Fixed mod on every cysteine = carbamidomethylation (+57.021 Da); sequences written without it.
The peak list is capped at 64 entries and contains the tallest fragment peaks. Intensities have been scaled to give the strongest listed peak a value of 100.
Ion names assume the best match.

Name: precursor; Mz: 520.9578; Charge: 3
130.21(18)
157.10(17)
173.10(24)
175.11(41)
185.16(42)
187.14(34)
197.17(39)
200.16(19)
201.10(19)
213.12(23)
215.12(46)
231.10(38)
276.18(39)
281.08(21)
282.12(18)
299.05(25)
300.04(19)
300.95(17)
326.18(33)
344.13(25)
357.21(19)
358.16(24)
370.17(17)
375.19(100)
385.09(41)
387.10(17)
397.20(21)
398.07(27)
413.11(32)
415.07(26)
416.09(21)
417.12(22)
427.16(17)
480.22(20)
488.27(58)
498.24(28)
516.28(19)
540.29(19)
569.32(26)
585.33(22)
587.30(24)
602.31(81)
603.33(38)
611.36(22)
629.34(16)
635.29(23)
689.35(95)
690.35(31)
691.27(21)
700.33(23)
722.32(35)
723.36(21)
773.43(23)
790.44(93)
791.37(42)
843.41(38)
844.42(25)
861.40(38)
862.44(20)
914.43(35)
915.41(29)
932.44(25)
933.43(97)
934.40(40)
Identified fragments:
y1-H2O 157.10
y1 175.11
a2 187.14
b2 215.12
y2 276.18
b3-H2O 326.18
b3 344.13
y3-H2O 357.21
y3-NH3 358.16
y3 375.19
b10^2 480.22
y4 488.27
b5-H2O 540.29
y5 602.31
y5+i 603.33
b6-H2O 611.36
b6 629.34
y6 689.35
y6+i 690.35
b7 700.33
y7 790.44
y7+i 791.37
y8 861.40
y8+i 862.44
y9 932.44
Interpretation: ITELTAAATSNLVTR
How sure: very high, 99%
Mods: none; Calculated mass: 1559.8519 Da; Intensity explained: 48%; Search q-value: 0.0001; Order not shown by the fragments: I1-T2, L4-A6

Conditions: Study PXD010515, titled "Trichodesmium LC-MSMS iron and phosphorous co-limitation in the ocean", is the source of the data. Sampled organism(s): Trichodesmium erythraeum IMS101. Proteins extracted, embedded in polyacrylamide tube gel, reduced, alkylated, trypsin digested, peptides extracted; label-free LC-MS/MS on Orbitrap Fusion. The sample: strain: IMS101. The proteins had been digested by trypsin. The experiment used Orbitrap Fusion as its mass spectrometer. Fragment masses are of low resolution, good to about 0.5 m/z.